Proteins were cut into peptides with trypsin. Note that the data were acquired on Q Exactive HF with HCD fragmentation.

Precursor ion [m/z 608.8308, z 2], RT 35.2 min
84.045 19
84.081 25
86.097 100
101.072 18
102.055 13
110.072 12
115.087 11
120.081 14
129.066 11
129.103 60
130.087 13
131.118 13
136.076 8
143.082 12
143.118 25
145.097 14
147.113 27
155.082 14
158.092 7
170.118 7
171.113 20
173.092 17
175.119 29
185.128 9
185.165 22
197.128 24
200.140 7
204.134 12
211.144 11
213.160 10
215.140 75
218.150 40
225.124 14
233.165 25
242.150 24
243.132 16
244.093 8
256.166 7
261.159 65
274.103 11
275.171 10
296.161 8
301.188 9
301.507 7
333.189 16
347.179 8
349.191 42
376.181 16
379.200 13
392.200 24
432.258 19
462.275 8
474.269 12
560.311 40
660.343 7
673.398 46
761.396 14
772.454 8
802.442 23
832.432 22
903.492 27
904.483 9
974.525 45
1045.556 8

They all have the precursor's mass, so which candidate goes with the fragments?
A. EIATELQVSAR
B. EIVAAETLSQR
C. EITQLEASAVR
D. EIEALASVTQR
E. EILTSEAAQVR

A
b and y ions that find a matching peak: 9 for A, 3 for B, 4 for C, 3 for D and 3 for E.

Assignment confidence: very high, 99%
Matched peaks:
175.119 → y1
333.189 → y3
432.258 → y4
560.311 → y5
673.398 → y6
802.442 → y7
903.492 → y8
974.525 → y9
243.132 → b2
158.092 → y1-NH3
225.124 → b2-H2O
296.161 → b3-H2O
102.055 → a1
215.140 → a2
84.045 → imm. E-H2O
86.097 → imm. L/I
101.072 → imm. Q